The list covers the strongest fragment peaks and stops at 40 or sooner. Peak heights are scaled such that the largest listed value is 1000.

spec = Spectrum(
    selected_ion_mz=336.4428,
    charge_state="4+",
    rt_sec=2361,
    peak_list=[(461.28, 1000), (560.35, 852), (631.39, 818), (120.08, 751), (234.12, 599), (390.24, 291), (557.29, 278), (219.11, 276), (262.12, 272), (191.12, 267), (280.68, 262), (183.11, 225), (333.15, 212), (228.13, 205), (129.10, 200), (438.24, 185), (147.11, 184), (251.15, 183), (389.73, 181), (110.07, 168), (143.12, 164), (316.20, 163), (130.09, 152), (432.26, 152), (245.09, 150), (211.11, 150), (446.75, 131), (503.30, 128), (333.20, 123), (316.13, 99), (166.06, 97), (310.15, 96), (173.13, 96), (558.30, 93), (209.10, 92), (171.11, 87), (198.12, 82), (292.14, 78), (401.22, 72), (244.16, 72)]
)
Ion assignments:
* 147.11 = y1+ +K
* 557.29 = y5+
* 209.10 = b2+ +AH
* 310.15 = b3+ +T
* 129.10 = y1-H2O+
* 130.09 = y1-NH3+
* 292.14 = b3-H2O+
* 631.39 = b6-H2O+
* 316.20 = b6-H2O++
* 110.07 = immonium H
Candidate sequences:
- AHTLILHPPSEK [0.90]
Modified residues: none; Chemical formula: C61H99N17O17; Calculated mass: 1341.7405 Da; Mass error: +1.2 ppm; Share of listed intensity explained: 23%; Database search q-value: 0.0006; Precursor neutral mass: 1341.742 Da

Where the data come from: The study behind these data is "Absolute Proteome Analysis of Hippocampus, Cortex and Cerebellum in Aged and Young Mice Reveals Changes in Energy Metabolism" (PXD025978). The sample under study is from Mus musculus. Sample conditions: strain: C57BL/10J; extract: SDS lysate, MED FASP LysC and trypsin digest. Digestion protease: trypsin. The mass spectrometer used was Q Exactive HF, with HCD as the fragmentation method.